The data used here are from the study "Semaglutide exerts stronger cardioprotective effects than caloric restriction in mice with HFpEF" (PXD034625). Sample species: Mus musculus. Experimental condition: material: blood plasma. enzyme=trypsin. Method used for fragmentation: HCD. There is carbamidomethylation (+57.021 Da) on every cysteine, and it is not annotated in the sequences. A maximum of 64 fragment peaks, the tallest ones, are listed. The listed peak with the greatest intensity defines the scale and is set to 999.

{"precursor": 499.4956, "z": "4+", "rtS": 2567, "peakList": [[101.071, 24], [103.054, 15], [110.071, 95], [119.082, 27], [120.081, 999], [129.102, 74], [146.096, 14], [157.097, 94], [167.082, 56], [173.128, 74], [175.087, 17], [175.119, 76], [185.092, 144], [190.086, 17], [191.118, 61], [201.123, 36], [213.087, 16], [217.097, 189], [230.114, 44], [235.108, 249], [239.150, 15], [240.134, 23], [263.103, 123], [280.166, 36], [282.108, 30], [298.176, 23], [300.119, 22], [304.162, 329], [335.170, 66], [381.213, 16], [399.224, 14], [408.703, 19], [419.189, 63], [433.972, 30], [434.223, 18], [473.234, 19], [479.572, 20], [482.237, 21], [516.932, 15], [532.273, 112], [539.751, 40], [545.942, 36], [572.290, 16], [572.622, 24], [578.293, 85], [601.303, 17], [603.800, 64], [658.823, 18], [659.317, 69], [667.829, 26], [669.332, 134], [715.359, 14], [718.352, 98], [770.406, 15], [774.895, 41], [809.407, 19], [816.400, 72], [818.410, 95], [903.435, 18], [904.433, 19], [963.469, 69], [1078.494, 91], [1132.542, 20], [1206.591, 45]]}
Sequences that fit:
1. FDPSLTQKDFFHLDER (very high, 99%)
Mods: none; Elemental formula: C91H131N23O28; Error: -0.0 ppm; Matched intensity: 86%; Source protein: Alpha-2-antiplasmin (Serpinf2, Q61247); Protein positions: 245-260; Measured neutral mass: 1993.953 Da
Ions assigned: {"immonium Q": 101.07, "immonium H": 110.07, "immonium F": 120.08, "int. PS-CO": 157.10, "int. PS-H2O": 167.08, "int. SL-CO": 173.13, "y_1": 175.12, "int. PS": 185.09, "int. SL": 201.12, "int. DP": 213.09, "int. TQ": 230.11, "a_2": 235.11, "b_2": 263.10, "int. PSL-H2O": 280.17, "int. DPS-H2O": 282.11, "int. PSL": 298.18, "int. DPS": 300.12, "y_2": 304.16, "y_5++": 335.17, "int. PSLT": 399.22, "y_6++": 408.70, "y_3": 419.19, "y_14++++": 433.97, "y_14++++ isotope": 434.22, "y_7-H2O++": 473.23, "y_7++": 482.24, "y_12+++": 516.93, "y_4": 532.27, "y_8++": 539.75, "y_13+++": 545.94, "y_14+++": 578.29, "y_9++": 603.80, "y_10-H2O++": 658.82, "y_10-NH3++": 659.32, "y_10++": 667.83, "y_5": 669.33, "y_11++": 718.35, "y_12++": 774.90, "y_13-H2O++": 809.41, "y_6": 816.40, "y_13++": 818.41, "y_7": 963.47, "y_8": 1078.49, "y_9": 1206.59}